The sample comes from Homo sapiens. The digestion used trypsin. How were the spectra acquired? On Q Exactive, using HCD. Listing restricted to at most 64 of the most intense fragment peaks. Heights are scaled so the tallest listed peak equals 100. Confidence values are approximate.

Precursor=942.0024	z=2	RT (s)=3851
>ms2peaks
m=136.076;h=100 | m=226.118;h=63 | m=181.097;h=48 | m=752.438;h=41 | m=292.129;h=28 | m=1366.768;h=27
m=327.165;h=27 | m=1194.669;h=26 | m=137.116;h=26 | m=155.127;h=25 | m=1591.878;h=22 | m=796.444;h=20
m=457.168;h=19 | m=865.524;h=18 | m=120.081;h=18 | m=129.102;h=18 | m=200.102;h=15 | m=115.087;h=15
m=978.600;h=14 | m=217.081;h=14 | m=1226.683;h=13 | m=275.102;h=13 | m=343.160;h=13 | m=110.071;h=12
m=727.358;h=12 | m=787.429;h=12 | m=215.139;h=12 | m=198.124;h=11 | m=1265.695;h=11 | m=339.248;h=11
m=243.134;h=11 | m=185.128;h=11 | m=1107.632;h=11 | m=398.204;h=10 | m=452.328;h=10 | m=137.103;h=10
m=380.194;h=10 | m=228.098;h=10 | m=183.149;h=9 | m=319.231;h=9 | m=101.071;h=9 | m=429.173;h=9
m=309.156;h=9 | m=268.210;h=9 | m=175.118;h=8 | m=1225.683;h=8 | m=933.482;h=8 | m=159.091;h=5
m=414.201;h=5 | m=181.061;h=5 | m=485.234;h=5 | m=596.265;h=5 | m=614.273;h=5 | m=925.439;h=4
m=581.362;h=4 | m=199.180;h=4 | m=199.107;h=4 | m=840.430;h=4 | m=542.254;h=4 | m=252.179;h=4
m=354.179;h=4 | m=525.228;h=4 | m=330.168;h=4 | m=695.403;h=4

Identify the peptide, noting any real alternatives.
YQPQTASELIGNELAIK[+8.0142]
P(correct): 99%
Lower-ranked matches: none

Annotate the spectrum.
155.127,y1
268.210,y2
339.248,y3
452.328,y4
752.438,y7
865.524,y8
978.600,y9
1107.632,y10
1194.669,y11
1366.768,y13
1591.878,y15
796.444,y15^2+
292.129,b2
137.116,y1-H2O
787.429,y15-H2O^2+
275.102,b2-NH3
933.482,precursor-NH3^2+
185.128,internal LA
198.124,internal QP-CO
215.139,internal EL-CO
217.081,internal SE
226.118,internal QP
243.134,internal EL
309.156,internal PQT-H2O
327.165,internal PQT
330.168,internal SEL
354.179,internal QPQ
398.204,internal PQTA
485.234,internal PQTAS
614.273,internal PQTASE
101.071,imm Q
136.076,imm Y

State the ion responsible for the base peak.
The peak at m/z 136.076 belongs to imm Y, i.e. the immonium ion of tyrosine.

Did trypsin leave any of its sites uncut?
It has none.